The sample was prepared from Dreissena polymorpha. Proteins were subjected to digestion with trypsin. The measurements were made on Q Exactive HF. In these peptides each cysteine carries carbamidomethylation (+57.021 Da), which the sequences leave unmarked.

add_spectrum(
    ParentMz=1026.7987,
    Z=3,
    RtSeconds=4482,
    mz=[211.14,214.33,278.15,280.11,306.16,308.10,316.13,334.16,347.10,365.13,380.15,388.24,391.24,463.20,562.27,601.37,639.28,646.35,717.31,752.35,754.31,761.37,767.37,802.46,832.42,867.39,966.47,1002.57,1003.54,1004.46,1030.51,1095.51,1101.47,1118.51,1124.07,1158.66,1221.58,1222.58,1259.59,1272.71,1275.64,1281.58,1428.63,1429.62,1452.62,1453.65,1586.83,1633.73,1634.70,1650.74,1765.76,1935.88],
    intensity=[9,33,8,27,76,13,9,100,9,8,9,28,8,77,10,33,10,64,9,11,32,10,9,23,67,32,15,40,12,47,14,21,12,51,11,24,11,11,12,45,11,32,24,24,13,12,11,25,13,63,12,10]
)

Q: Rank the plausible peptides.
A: FWEVISDEHGIDPTGNYNGDADTQLER (99%)

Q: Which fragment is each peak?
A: [(306.16, "a2"), (316.13, "WE internal"), (334.16, "b2"), (463.20, "b3"), (562.27, "b4"), (646.35, "y5"), (761.37, "y6"), (832.42, "y7"), (1004.46, "y9"), (1101.47, "y20(2+)"), (1118.51, "y10"), (1281.58, "y11"), (1428.63, "b12"), (1452.62, "y13"), (1633.73, "y15-NH3"), (1650.74, "y15"), (1765.76, "y16"), (1935.88, "y18")]

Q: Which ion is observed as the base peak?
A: Peak at m/z 334.16, assigned b2: the first 2 residues (FW), charge 1+.